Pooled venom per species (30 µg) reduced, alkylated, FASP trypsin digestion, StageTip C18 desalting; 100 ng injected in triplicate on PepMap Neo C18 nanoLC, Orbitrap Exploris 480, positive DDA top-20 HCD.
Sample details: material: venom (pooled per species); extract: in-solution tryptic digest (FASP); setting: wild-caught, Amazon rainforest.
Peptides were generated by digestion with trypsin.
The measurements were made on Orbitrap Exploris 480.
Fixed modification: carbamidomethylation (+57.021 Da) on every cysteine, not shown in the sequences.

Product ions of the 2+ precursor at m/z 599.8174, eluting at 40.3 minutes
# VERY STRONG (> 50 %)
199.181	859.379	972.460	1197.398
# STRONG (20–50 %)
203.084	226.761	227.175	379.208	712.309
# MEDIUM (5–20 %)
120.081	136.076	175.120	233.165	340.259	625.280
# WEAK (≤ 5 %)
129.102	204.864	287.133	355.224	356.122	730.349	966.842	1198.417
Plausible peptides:
- LILFSMDGFR (prob. 99%)
Modified residues: none; Theoretical neutral mass: 1197.6216 Da; Matched intensity: 69%; Bond coverage: 6 of 9; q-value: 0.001; Protein: BATXPDE1 (A0A1L8D6B7); Precursor neutral mass: 1197.620 Da; Stretches of unproven order: M6-D7, G8-F9
Peak annotations:
y8	972.460
a2	199.181
y7	859.379
y6	712.309
b2	227.175
y3	379.208
imm F	120.081
y1	175.120
y5	625.280
b3	340.259